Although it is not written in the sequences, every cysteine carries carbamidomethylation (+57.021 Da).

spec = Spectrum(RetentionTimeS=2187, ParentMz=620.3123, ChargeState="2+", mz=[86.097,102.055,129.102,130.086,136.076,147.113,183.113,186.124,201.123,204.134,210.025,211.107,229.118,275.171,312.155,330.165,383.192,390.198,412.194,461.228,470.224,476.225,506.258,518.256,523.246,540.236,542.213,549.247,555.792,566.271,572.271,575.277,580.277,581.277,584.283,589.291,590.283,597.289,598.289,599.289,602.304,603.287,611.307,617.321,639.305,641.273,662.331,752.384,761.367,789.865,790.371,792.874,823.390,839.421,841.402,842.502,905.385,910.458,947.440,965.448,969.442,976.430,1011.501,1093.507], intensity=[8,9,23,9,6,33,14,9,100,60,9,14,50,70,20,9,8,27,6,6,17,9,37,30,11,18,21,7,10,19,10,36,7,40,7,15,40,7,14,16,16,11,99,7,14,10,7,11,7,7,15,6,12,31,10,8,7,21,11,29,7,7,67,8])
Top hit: unassigned
Measured neutral mass: 1238.610 Da

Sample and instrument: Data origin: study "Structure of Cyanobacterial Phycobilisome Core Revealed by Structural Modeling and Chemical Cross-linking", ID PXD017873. The biological material was derived from Synechocystis sp. PCC 6803 substr. GT-S. The study aims to model the structure of the cyanobacterial phycobilisome core and its coupling to the photosystems. Isolated phycobilisome core preparations were cross-linked with an isotope-coded cross-linker, and the cross-links were identified by mass spectrometry. The cross-link restraints were combined with homology modeling. Experimental condition: treatment: BS3 chemical cross-linking. The peptides result from digestion with trypsin. Tandem mass spectra were obtained on Q Exactive HF.